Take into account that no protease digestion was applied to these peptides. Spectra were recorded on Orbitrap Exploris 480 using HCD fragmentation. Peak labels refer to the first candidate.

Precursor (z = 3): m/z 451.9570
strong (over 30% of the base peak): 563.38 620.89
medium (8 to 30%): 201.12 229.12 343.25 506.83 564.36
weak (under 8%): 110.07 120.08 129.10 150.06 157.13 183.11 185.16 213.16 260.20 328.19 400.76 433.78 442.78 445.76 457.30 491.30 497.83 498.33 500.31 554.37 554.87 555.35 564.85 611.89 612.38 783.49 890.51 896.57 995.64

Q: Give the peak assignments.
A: {"int LV-CO": 185.16, "a2+": 201.12, "int LV": 213.16, "b2+": 229.12, "y2+": 260.20, "int DLV": 328.19, "y5++": 343.25, "y6++": 400.76, "y7++": 457.30, "y8-H2O++": 497.83, "y8-H2O++ 13C": 498.33, "y8++": 506.83, "y9-H2O++": 554.37, "y9-NH3++": 554.87, "y9++": 563.38, "b10++": 611.89, "y10-NH3++": 612.38, "y10++": 620.89, "y6-NH3+": 783.49, "y7-NH3+": 896.57, "y8-NH3+": 995.64}

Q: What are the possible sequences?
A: IDLVLDRIRKL (0.99)

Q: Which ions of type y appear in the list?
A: y2, y5, y6, y7, y8, y9 and y10.